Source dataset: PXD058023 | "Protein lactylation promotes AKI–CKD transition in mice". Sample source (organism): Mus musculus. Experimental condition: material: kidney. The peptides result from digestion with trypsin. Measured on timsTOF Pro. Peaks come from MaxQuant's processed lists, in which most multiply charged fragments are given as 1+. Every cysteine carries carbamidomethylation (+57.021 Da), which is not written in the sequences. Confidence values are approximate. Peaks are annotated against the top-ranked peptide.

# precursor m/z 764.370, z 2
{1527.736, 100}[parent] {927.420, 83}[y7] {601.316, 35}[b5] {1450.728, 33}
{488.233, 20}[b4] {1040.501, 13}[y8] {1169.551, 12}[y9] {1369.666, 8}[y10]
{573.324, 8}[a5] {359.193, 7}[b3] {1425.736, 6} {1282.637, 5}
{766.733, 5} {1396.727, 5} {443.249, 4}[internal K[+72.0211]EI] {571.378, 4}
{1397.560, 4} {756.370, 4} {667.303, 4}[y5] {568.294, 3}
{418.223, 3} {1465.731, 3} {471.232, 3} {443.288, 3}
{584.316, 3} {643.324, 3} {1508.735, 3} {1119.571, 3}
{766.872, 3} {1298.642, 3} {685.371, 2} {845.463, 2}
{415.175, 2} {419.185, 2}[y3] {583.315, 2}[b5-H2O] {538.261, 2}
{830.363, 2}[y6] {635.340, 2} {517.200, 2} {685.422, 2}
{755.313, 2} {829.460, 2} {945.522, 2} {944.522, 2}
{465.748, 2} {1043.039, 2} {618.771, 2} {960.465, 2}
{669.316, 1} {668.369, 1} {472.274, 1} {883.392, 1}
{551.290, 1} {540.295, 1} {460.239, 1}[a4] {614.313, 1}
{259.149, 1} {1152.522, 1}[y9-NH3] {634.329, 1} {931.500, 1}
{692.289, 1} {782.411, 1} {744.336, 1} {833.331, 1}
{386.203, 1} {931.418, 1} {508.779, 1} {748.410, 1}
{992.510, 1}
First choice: TGK[+72.0211]EIPYTFEDR
Estimated probability: 75%
Alternative assignments: none of these, 25%
Measured neutral mass: 1526.725 Da